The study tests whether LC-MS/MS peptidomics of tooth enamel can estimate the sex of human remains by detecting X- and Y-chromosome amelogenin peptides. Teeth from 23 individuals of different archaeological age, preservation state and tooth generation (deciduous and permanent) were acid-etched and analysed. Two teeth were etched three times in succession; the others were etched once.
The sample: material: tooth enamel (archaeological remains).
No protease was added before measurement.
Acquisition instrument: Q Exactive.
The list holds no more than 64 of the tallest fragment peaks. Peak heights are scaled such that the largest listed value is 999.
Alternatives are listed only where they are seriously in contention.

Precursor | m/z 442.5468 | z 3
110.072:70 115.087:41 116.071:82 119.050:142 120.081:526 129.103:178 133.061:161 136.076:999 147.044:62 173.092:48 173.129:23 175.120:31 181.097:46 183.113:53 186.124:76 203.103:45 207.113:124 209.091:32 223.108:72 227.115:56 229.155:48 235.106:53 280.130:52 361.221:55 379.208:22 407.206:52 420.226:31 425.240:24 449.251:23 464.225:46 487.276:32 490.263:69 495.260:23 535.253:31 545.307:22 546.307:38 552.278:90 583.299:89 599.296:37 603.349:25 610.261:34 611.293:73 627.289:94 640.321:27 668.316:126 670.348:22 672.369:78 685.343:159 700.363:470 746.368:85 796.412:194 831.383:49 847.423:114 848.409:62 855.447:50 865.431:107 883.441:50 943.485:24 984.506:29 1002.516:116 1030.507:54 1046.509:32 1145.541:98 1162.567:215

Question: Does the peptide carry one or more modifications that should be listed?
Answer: No modification to report.

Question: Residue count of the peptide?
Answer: Residues: 11.

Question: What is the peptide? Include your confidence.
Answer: YSRYGFGKSFN - very high

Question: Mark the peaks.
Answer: {"133.061": "y1", "280.130": "y2", "495.260": "y4", "552.278": "y5", "1162.567": "y10", "407.206": "b3", "627.289": "b5", "831.383": "b7", "1046.509": "b9", "535.253": "y5-NH3", "1145.541": "y10-NH3", "610.261": "b5-NH3", "223.108": "a2", "379.208": "a3", "599.296": "a5", "186.124": "internal GK", "207.113": "internal SF-CO", "235.106": "internal SF", "420.226": "internal FGKS", "464.225": "internal SRYG", "120.081": "immonium F", "136.076": "immonium Y"}